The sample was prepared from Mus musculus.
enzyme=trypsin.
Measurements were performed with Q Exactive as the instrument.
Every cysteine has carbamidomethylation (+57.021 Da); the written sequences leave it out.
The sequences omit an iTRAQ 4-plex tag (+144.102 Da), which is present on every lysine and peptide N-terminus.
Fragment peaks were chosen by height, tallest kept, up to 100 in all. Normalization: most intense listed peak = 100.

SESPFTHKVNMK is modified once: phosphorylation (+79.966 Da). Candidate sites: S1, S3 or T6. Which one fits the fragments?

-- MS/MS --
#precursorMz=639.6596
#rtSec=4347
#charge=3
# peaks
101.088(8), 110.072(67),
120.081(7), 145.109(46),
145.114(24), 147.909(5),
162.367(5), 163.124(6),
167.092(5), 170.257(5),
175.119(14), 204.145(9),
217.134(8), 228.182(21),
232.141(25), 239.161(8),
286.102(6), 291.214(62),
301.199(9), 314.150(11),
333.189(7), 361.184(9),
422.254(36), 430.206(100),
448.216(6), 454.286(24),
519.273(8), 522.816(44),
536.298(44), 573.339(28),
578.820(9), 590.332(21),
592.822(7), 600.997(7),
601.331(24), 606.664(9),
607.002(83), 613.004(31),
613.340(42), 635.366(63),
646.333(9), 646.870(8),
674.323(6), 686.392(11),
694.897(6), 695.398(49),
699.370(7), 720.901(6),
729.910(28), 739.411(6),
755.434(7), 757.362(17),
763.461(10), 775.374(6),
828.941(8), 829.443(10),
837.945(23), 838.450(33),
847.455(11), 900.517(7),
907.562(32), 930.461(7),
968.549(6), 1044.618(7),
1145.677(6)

The location is S3: SES[Phospho]PFTHKVNMK. Compatible with b(1) at 232.141 and b(2) at 361.184: S3. Not compatible: S1. y(7)++ at 573.339, y(8)++ at 646.870 and y(9)++ at 695.398 can be explained by S3 but not by T6.

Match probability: 99%
Peak identities: 430.206: b(3)-H3PO4, 607.002: parent-H3PO4+++, 110.072: imm. H, 635.366: y(4), 291.214: y(1), 695.398: y(9)++, 145.109: tag ion, 522.816: y(6)++, 536.298: y(3), 422.254: y(2), 907.562: y(5), 573.339: y(7)++, 729.910: y(10)-H3PO4++, 232.141: b(1), 454.286: y(5)++, 686.392: y(9)-H2O++, 361.184: b(2), 204.145: a(1), 519.273: y(3)-NH3, 646.870: y(8)++, 592.822: b(8)-H3PO4++, 333.189: a(2), 699.370: b(10)-H3PO4++, 1044.618: y(6), 755.434: internal PFTHK, 120.081: imm. F, 1145.677: y(7), 674.323: b(5)-H3PO4, 775.374: b(6)-H3PO4